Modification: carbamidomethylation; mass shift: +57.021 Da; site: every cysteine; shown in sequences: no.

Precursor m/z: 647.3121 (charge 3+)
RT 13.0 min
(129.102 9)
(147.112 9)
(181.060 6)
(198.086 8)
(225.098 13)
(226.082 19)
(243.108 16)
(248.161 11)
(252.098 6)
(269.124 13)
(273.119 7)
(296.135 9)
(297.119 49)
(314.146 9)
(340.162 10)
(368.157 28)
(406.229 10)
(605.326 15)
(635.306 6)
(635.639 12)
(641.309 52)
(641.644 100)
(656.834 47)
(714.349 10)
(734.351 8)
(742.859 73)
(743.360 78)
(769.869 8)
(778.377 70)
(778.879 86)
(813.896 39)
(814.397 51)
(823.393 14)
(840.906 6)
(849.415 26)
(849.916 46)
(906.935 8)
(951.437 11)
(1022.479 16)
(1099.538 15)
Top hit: QNAAAGDGRPGPQDAQGTTK
ID confidence: 99%
Could also be: nothing close
Modified residues: none
Calculated mass: 1938.9144 Da
Mass error: +0.0 ppm
Source protein: Helicase associated domain (Ha2) protein (TGME49_318440, A0A125YMN8)
Residues whose order the peaks leave open: Q1-N2, G8-R9, P10-D14, A15-Q16, G17-T18
Interpreted peaks: y1-H2O (129.102), y1 (147.112), b2-H2O (225.098), b2-NH3 (226.082), b2 (243.108), y2 (248.161), b3-H2O (296.135), b3-NH3 (297.119), b3 (314.146), b4-NH3 (368.157), y4 (406.229), y6 (605.326), parent-H2O^3+ (641.309), parent-H2O^3+ isotope (641.644), y13^2+ (656.834), y14^2+ (714.349), y15-NH3^2+ (734.351), y15^2+ (742.859), y15^2+ isotope (743.360), y16-NH3^2+ (769.869), y16^2+ (778.377), y16^2+ isotope (778.879), y17^2+ (813.896), y17^2+ isotope (814.397), y18-NH3^2+ (840.906), y18^2+ (849.415), y18^2+ isotope (849.916), y11 (1099.538)

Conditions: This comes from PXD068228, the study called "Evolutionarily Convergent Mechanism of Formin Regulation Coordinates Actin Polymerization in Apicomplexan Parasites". This one is from Toxoplasma gondii ME49. Conditions of this sample: strain: ME49; extract: in-gel tryptic digest. enzyme=trypsin. Analysis was carried out on Orbitrap Eclipse.